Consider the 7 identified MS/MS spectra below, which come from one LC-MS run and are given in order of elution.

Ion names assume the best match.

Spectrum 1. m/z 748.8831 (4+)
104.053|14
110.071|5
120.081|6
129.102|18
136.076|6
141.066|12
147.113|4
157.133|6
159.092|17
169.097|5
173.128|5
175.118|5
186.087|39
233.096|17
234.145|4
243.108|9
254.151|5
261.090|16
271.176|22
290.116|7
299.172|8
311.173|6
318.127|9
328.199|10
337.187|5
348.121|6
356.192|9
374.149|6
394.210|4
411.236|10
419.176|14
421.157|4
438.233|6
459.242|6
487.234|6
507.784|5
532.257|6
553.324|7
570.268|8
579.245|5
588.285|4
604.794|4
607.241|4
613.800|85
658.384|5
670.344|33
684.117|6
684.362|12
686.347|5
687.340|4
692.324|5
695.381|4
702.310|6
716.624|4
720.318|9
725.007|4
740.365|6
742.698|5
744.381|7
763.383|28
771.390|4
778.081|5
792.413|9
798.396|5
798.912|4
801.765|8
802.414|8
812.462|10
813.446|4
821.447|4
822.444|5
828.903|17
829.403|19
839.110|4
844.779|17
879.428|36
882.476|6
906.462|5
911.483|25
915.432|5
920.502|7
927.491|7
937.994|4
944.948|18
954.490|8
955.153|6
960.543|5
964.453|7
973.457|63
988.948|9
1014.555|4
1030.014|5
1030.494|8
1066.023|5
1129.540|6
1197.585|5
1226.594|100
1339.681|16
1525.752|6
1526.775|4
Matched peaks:
| m/z | ion |
|---|---|
| 147.113 | y1 |
| 234.145 | y2 |
| 792.413 | y8 |
| 920.502 | y9 |
| 695.381 | y13++ |
| 937.994 | y17++ |
| 778.081 | y21+++ |
| 801.765 | y22+++ |
| 844.779 | y23+++ |
| 882.476 | y24+++ |
| 911.483 | y25+++ |
| 954.490 | y26+++ |
| 261.090 | b2 |
| 348.121 | b3 |
| 763.383 | b20+++ |
| 129.102 | y1-H2O |
| 233.096 | a2 |
| 744.381 | prec-H2O++++ |
| 104.053 | imm M |
Peptide: MESLEASNKKLQEDIDQIKSATEVASK [very high, 99%]
Share of listed intensity explained: 19%; Observed mass: 2991.503 Da; Order not shown by the fragments: S7-K10, L11-D14, I15-I18, A21-A25
Further peaks fit a co-eluting peptide: GGALGMTMWLPSDDKMHQLR (3+), giving y1 175.118, b3 186.087, b4 299.172, b5 356.192, b6 487.234, y4 553.324, b7 588.285, y5 684.362, y6 812.462, y9 1129.540, y10 1226.594, y11 1339.681, y12 1525.752

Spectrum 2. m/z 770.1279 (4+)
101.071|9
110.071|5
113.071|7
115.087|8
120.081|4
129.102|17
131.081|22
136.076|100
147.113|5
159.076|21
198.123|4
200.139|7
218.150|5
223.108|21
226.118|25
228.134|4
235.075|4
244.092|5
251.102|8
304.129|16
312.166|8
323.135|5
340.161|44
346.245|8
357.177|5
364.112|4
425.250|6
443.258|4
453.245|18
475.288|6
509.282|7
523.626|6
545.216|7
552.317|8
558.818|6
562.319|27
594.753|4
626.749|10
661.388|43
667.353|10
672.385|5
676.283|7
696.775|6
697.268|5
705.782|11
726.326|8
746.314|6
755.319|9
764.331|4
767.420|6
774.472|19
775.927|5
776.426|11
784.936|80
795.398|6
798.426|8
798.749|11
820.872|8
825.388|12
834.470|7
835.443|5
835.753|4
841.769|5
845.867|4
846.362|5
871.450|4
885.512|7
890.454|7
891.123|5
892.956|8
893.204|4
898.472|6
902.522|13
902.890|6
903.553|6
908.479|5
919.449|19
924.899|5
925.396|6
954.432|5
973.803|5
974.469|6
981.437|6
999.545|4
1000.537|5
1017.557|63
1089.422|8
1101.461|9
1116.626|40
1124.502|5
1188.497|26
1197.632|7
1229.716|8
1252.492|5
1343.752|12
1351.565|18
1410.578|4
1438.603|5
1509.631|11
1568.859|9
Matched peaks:
| m/z | ion |
|---|---|
| 147.113 | y1 |
| 218.150 | y2 |
| 346.245 | y3 |
| 475.288 | y4 |
| 562.319 | y5 |
| 661.388 | y6 |
| 774.472 | y7 |
| 902.522 | y8 |
| 1017.557 | y9 |
| 509.282 | y9++ |
| 1116.626 | y10 |
| 558.818 | y10++ |
| 1229.716 | y11 |
| 1343.752 | y12 |
| 672.385 | y12++ |
| 1568.859 | y14 |
| 784.936 | y14++ |
| 523.626 | y14+++ |
| 834.470 | y15++ |
| 798.426 | y21+++ |
| 890.454 | y23+++ |
| 919.449 | y24+++ |
| 973.803 | y25+++ |
| 159.076 | b2 |
| 705.782 | b12++ |
| 1509.631 | b13 |
| 755.319 | b13++ |
| 924.899 | b16++ |
| 981.437 | b17++ |
| 129.102 | y1-H2O |
| 200.139 | y2-H2O |
| 443.258 | y8-NH3++ |
| 999.545 | y9-H2O |
| 1000.537 | y9-NH3 |
| 775.927 | y14-H2O++ |
| 776.426 | y14-NH3++ |
| 304.129 | b3-H2O |
| 696.775 | b12-H2O++ |
| 697.268 | b12-NH3++ |
| 746.314 | b13-H2O++ |
| 131.081 | a2 |
| 198.123 | PQ-CO internal |
| 223.108 | SY-CO internal |
| 226.118 | PQ internal |
| 228.134 | QV internal |
| 235.075 | SM(ox) internal |
| 244.092 | DQ internal |
| 251.102 | SY internal |
| 340.161 | PQN internal |
| 357.177 | EQV internal |
| 453.245 | QVPQ internal |
| 552.317 | PQNLV internal |
| 101.071 | imm Q |
| 110.071 | imm H |
| 120.081 | imm F |
| 136.076 | imm Y |
| 925.396 | b16++ M+1 |
Peptide: ASYSM(ox)EPSHFEQVPQNLVDQIVSEKAK [very high, 99%]
Share of listed intensity explained: 74%; Observed mass: 3076.482 Da; Order not shown by the fragments: A1-S2, M5-E6, P7-Q12, P14-Q15

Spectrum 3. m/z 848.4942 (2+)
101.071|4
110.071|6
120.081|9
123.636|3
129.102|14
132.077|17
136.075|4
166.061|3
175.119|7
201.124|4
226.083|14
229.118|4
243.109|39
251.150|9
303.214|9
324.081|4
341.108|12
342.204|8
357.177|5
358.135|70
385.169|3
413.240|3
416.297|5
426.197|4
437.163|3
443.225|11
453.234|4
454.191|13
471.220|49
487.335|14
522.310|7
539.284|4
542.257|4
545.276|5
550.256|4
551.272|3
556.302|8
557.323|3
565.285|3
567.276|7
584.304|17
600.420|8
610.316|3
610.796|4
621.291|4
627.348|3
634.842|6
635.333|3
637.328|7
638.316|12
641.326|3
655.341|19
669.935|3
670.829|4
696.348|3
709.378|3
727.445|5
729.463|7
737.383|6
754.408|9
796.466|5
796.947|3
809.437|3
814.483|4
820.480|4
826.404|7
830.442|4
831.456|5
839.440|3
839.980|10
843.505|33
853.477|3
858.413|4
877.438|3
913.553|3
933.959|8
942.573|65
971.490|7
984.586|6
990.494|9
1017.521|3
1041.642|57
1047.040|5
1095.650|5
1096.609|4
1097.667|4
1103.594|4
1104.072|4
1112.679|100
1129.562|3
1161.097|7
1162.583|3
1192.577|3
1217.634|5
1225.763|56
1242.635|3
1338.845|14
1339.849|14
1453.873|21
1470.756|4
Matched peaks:
| m/z | ion |
|---|---|
| 303.214 | y2 |
| 416.297 | y3 |
| 487.335 | y4 |
| 600.420 | y5 |
| 729.463 | y6 |
| 843.505 | y7 |
| 942.573 | y8 |
| 1041.642 | y9 |
| 1112.679 | y10 |
| 1225.763 | y11 |
| 1338.845 | y12 |
| 1453.873 | y13 |
| 727.445 | y13++ |
| 243.109 | b2 |
| 358.135 | b3 |
| 471.220 | b4 |
| 584.304 | b5 |
| 655.341 | b6 |
| 754.408 | b7 |
| 853.477 | b8 |
| 129.102 | y1-H2O |
| 1095.650 | y10-NH3 |
| 226.083 | b2-NH3 |
| 341.108 | b3-NH3 |
| 454.191 | b4-NH3 |
| 567.276 | b5-NH3 |
| 637.328 | b6-H2O |
| 638.316 | b6-NH3 |
| 737.383 | b7-NH3 |
| 443.225 | a4 |
| 627.348 | a6 |
| 839.980 | prec-NH3++ |
| 201.124 | DL-CO internal |
| 229.118 | DL internal |
| 342.204 | DLL internal |
| 357.177 | QDL internal |
| 413.240 | DLLA internal |
| 101.071 | imm Q |
| 1339.849 | y12 M+1 |
Peptide: NQDLLAVVNEIAIRK [very high, 99%]
Share of listed intensity explained: 72%; Observed mass: 1694.974 Da; Order not shown by the fragments: N1-Q2, R14-K15

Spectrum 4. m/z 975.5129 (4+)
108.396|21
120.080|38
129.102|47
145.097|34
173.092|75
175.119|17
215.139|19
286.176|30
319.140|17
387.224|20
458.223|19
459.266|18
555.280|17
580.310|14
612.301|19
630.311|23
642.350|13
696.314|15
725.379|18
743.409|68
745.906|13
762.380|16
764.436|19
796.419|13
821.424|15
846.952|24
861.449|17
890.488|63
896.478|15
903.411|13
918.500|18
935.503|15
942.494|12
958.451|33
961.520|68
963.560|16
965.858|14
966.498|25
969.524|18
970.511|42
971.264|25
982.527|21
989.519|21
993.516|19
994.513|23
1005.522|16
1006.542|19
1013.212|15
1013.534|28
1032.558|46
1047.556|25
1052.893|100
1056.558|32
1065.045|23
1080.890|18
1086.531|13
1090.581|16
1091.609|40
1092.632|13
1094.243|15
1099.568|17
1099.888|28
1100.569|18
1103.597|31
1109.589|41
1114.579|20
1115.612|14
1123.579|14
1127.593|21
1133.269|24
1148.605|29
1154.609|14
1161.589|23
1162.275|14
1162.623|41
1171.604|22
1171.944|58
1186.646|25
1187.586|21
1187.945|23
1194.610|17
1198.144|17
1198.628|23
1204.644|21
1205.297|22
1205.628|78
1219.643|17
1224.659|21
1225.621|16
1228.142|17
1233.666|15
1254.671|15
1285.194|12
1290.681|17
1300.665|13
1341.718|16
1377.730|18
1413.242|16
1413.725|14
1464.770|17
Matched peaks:
| m/z | ion |
|---|---|
| 580.310 | y5 |
| 764.436 | y7 |
| 963.560 | y9 |
| 1091.609 | y11 |
| 796.419 | y17++ |
| 846.952 | y18++ |
| 896.478 | y19++ |
| 1005.522 | y21++ |
| 1148.605 | y24++ |
| 1198.144 | y25++ |
| 1254.671 | y26++ |
| 1052.893 | y32+++ |
| 1090.581 | y33+++ |
| 1109.589 | y34+++ |
| 1133.269 | y35+++ |
| 1171.604 | y36+++ |
| 1205.297 | y37+++ |
| 173.092 | b2 |
| 286.176 | b3 |
| 387.224 | b4 |
| 630.311 | b7 |
| 1154.609 | b23++ |
| 129.102 | y1-H2O |
| 961.520 | y20-NH3++ |
| 1047.556 | y22-NH3++ |
| 555.280 | b6-H2O |
| 612.301 | b7-H2O |
| 725.379 | b8-H2O |
| 145.097 | a2 |
| 971.264 | prec-NH3++++ |
| 120.080 | imm F |
| 1171.944 | y36+++ M+1 |
| 1205.628 | y37+++ M+1 |
Peptide: TALTDAGLPDIGEHLVGQTAFVTGASDVAGAAKAINTFAK [high, 90%]
Share of listed intensity explained: 42%; Observed mass: 3898.022 Da; Order not shown by the fragments: T1-A2, P9-H14, G17-T19, A20-F21, G24-A29, G30-A31, A32-K33, A34-I35, N36-K40
Further peaks fit a co-eluting peptide: DWTHGVYVGATMGSEMTAAAFGNIGQVR (3+), giving y1 175.119, y4 459.266, b6 696.314, y8 890.488, y10 1032.558, y11 1103.597, y12 1204.644

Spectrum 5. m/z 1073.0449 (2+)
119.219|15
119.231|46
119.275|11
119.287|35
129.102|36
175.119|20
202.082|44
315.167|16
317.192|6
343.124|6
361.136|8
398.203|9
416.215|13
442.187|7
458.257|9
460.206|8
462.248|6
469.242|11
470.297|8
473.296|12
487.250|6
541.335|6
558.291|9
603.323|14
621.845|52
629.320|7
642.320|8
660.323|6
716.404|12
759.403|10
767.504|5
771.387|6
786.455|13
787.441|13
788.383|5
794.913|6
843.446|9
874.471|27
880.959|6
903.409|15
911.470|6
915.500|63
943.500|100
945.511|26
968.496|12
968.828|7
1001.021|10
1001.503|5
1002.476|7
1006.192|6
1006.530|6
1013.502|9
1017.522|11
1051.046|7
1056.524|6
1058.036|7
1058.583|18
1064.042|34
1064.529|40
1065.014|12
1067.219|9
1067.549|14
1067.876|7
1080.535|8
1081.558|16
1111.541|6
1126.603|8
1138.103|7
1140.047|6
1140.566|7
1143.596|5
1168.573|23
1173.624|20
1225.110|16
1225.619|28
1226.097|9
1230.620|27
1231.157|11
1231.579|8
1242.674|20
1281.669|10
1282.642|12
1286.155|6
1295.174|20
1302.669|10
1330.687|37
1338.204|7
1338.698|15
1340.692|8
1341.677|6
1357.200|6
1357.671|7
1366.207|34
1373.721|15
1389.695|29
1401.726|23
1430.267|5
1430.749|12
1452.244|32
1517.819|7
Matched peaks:
| m/z | ion |
|---|---|
| 175.119 | y1 |
| 317.192 | y3 |
| 473.296 | y4 |
| 786.455 | y7 |
| 915.500 | y8 |
| 1143.596 | y10 |
| 1242.674 | y11 |
| 621.845 | y11++ |
| 843.446 | y15++ |
| 943.500 | y17++ |
| 1001.021 | y18++ |
| 361.136 | b4 |
| 460.206 | b5 |
| 660.323 | b7 |
| 788.383 | b8 |
| 903.409 | b9 |
| 1002.476 | b10 |
| 1013.502 | y9-NH3 |
| 1126.603 | y10-NH3 |
| 1340.692 | y12-NH3 |
| 343.124 | b4-H2O |
| 442.187 | b5-H2O |
| 642.320 | b7-H2O |
| 1064.042 | prec-H2O++ |
| 1064.529 | prec-NH3++ |
Peptide: SGDTVSLQDVLDEAIERAAR [very high, 99%]
Share of listed intensity explained: 32%; Observed mass: 2144.075 Da; Order not shown by the fragments: S1-G2, S6-L7, L11-D12, A14-E16

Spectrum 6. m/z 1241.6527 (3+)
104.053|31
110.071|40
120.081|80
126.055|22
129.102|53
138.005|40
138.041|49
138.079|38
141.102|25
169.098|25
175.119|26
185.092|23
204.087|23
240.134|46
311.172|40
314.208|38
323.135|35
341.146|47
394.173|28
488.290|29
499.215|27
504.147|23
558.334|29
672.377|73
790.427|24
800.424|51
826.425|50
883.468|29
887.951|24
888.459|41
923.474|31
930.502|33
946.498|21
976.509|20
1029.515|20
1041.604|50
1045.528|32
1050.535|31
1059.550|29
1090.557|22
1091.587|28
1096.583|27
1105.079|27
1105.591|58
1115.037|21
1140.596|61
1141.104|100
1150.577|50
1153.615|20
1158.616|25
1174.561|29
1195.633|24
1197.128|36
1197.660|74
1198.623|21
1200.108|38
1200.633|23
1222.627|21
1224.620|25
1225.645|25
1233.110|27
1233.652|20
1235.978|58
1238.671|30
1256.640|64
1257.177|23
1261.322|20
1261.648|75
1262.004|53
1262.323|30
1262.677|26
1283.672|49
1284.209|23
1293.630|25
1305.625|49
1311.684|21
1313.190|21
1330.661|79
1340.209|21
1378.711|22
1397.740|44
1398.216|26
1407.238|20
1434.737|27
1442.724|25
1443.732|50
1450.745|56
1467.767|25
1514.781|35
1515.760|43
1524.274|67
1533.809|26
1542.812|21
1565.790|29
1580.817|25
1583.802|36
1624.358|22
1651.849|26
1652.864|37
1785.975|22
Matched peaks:
| m/z | ion |
|---|---|
| 175.119 | y1 |
| 558.334 | y5 |
| 930.502 | y9 |
| 1045.528 | y10 |
| 1158.616 | y11 |
| 1330.661 | y13 |
| 1443.732 | y14 |
| 1514.781 | y15 |
| 1651.849 | y16 |
| 826.425 | y16++ |
| 1153.615 | y22++ |
| 1580.817 | y31++ |
| 790.427 | b8 |
| 887.951 | b18++ |
| 923.474 | b19++ |
| 1105.079 | b22++ |
| 1140.596 | b23++ |
| 1197.128 | b24++ |
| 1225.645 | b25++ |
| 1515.760 | b16-NH3 |
| 1096.583 | b22-NH3++ |
| 1624.358 | b33-NH3++ |
| 1235.978 | prec-NH3+++ |
| 110.071 | imm H |
| 120.081 | imm F |
| 888.459 | b18++ M+1 |
| 1141.104 | b23++ M+1 |
| 1652.864 | y16 M+1 |
Peptide: TGFSGLARPSSVVTGDLEAILHALGDIDTVGDVNGLR [high, 90%]
Share of listed intensity explained: 31%; Observed mass: 3721.936 Da; Order not shown by the fragments: T1-L6, A7-R8, P9-G15, D16-E18, T29-D32, V33-L36

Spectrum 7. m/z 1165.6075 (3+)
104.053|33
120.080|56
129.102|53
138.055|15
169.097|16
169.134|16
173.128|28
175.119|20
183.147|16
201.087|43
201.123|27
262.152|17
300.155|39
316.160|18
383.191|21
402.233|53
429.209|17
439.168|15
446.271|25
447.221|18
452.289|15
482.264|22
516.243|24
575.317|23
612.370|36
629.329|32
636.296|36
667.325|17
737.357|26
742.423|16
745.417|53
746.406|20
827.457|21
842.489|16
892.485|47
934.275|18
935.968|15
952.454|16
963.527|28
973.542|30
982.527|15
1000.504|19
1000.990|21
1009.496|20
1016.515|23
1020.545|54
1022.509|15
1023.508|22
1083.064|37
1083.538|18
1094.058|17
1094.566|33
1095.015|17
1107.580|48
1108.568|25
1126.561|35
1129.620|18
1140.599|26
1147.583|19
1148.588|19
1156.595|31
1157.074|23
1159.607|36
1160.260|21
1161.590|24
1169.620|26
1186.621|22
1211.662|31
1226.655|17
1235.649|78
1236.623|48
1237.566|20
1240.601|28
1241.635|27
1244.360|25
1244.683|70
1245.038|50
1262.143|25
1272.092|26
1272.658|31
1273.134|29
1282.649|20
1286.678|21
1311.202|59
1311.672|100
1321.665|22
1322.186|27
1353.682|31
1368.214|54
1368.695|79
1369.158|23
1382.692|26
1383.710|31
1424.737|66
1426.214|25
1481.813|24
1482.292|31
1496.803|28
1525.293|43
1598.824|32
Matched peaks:
| m/z | ion |
|---|---|
| 175.119 | y1 |
| 262.152 | y2 |
| 446.271 | y4 |
| 575.317 | y5 |
| 745.417 | y7 |
| 892.485 | y8 |
| 963.527 | y9 |
| 482.264 | y9++ |
| 1020.545 | y10 |
| 1107.580 | y11 |
| 1235.649 | y13 |
| 1382.692 | y14 |
| 1083.064 | y21++ |
| 1140.599 | y22++ |
| 1368.214 | y26++ |
| 1424.737 | y27++ |
| 201.087 | b2 |
| 300.155 | b3 |
| 447.221 | b4 |
| 1000.504 | b18++ |
| 1525.293 | b29++ |
| 1147.583 | y12-NH3 |
| 429.209 | b4-H2O |
| 516.243 | b5-H2O |
| 629.329 | b6-H2O |
| 742.423 | b7-H2O |
| 1159.607 | prec-H2O+++ |
| 104.053 | imm M |
| 120.080 | imm F |
| 1148.588 | y12-NH3 M+1 |
Peptide: EAVFSILNPLMDRADVLDLFAGSGAFGLEALSR [very high, 99%]
Share of listed intensity explained: 35%; Observed mass: 3493.801 Da; Order not shown by the fragments: E1-A2, S5-I6, N8-M11, R13-D18, A21-G22, G27-L28, A30-L31

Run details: Species sampled: Akkermansia muciniphila ATCC BAA-835. Recorded for this sample: strain: MucT (ATCC BAA-835); material: cells; medium: basal medium; treatment: vehicle control; time: 21 h. The protease here was trypsin. The instrument was Orbitrap Exploris 480, and the fragmentation method was HCD.